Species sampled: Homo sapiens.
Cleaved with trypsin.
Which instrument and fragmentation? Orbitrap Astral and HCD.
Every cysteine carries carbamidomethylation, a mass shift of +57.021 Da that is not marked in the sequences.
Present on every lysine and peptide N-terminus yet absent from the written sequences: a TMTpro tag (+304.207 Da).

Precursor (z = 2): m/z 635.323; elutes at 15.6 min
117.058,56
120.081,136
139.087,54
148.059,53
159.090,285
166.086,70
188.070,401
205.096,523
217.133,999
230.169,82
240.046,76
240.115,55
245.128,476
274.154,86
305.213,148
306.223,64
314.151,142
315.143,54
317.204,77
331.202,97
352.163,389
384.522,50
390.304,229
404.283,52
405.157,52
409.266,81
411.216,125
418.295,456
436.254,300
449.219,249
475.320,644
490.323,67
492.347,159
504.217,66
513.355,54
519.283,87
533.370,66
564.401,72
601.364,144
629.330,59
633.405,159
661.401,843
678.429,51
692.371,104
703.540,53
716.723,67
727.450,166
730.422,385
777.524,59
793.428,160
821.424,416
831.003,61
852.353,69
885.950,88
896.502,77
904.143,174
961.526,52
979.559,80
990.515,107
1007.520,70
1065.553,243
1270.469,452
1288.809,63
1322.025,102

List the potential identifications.
IGWCPFW
Match probability: 99%

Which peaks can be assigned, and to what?
120.081 immonium F, 159.090 immonium W, 205.096 y1, 217.133 PF-CO internal, 245.128 PF internal, 305.213 whole tag, 352.163 y2, 390.304 a1, 405.157 CPF internal, 418.295 b1, 449.219 y3, 475.320 b2, 633.405 a3, 661.401 b3, 821.424 b4, 852.353 y6, 1065.553 b6

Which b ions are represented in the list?
b1, b2, b3, b4 and b6.

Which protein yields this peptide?
Serine/threonine-protein kinase mTOR (MTOR, P42345), residues 2543 to 2549.